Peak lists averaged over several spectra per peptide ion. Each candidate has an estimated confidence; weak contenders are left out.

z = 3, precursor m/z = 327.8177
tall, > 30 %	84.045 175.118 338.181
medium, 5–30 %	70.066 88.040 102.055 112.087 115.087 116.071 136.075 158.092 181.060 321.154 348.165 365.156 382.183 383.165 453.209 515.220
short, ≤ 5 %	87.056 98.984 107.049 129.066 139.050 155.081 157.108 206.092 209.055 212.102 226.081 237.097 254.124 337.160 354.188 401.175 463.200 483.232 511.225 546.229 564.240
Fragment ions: y(1)+ at 175.12; y(2)+ at 338.18; y(3)+ at 453.21; y(1)-H2O+ at 157.11; y(1)-NH3+ at 158.09; y(2)-NH3+ at 321.15; y(4)-H2O+ at 564.24; b(2)-H2O+ at 226.08; b(3)-H2O+ at 382.18; b(3)-NH3+ at 383.17; b(4)-H2O+ at 511.23; a(1)+ at 102.06; internal RED at 401.18; internal NRED at 515.22; imm(E-H2O) at 84.05; imm(N) at 87.06; imm(D) at 88.04; imm(R-NH3) at 112.09; imm(Y) at 136.08
Proposed peptide: ENREDYR, 80%

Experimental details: Sampled organism(s): Mus musculus. Ions fragmented via HCD.